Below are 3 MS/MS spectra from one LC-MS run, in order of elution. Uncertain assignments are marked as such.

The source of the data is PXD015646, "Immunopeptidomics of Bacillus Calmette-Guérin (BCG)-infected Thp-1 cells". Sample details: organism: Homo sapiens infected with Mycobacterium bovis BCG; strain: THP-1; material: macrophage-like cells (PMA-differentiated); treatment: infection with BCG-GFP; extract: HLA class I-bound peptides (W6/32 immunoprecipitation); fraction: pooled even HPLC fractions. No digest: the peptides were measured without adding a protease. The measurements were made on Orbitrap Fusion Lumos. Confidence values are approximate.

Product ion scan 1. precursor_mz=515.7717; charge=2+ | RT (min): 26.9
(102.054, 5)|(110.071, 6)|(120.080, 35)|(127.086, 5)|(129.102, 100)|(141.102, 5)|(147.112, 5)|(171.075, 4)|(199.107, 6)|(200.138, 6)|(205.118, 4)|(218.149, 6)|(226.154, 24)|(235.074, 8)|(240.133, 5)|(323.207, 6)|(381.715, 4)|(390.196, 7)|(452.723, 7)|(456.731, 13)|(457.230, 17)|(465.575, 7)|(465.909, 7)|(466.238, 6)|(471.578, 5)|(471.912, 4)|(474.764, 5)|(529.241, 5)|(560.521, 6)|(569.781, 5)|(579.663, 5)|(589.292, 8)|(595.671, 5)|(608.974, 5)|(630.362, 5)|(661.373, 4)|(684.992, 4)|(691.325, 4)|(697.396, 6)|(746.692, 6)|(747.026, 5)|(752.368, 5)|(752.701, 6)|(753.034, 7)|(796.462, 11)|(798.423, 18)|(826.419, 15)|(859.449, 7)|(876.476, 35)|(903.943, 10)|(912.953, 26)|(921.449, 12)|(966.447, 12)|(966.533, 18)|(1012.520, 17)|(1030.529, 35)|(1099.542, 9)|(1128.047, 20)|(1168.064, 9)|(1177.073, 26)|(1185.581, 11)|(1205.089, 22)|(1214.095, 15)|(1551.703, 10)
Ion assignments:
y2 205.118
y6 697.396
y7 796.462
b2 235.074
b7 826.419
b8++ 457.230
b2-CH4SO 171.075
a7 798.423
precursor 1030.529
immonium H 110.071
Putative peptide: SM[Oxidation]VKNLHSV 70%

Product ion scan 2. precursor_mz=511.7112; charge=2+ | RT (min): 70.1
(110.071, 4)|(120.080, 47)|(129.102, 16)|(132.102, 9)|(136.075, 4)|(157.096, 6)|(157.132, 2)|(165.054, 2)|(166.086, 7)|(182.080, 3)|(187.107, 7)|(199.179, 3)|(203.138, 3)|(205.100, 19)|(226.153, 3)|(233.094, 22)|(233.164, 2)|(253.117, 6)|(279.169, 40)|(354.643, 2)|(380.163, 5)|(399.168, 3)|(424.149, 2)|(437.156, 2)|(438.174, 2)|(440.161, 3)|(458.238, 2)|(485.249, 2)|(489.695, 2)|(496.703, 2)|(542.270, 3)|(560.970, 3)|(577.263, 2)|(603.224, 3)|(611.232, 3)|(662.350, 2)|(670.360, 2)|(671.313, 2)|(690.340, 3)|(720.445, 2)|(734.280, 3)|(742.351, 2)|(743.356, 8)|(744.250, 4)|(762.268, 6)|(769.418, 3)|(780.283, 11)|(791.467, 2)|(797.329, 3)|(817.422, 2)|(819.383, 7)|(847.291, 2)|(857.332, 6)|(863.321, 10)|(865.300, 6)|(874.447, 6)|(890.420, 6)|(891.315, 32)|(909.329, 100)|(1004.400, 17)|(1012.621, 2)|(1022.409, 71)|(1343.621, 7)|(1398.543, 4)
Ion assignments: nothing assigned
Putative peptide: none found

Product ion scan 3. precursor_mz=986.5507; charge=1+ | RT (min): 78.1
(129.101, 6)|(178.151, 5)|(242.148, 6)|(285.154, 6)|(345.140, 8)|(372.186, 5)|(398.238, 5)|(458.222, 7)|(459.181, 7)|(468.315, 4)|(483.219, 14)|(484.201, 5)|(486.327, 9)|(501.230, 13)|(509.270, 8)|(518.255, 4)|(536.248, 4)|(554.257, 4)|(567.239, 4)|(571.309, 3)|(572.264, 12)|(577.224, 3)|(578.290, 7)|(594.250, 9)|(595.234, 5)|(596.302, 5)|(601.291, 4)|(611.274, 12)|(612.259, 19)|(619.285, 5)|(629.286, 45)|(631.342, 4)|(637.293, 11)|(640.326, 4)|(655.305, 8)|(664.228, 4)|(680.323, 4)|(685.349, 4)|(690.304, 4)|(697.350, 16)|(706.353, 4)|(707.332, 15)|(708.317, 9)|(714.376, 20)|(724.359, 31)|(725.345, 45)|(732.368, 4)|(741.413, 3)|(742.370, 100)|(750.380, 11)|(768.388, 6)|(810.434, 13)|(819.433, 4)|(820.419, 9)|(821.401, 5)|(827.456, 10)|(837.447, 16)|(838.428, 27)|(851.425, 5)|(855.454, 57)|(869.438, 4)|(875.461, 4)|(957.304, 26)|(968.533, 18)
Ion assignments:
y4 486.327
b4 372.186
b5 501.230
b6 629.286
b7 742.370
b8 855.454
y4-H2O 468.315
b5-H2O 483.219
b5-NH3 484.201
b6-H2O 611.274
b6-NH3 612.259
b7-H2O 724.359
b7-NH3 725.345
b8-H2O 837.447
b8-NH3 838.428
a6 601.291
a7 714.376
a8 827.456
precursor-H2O 968.533
int QL 242.148
int GNL 285.154
Putative peptide: SGNLEQLLL 60%; else GLNSEQILL 25%
The fragments do not clearly separate these candidates.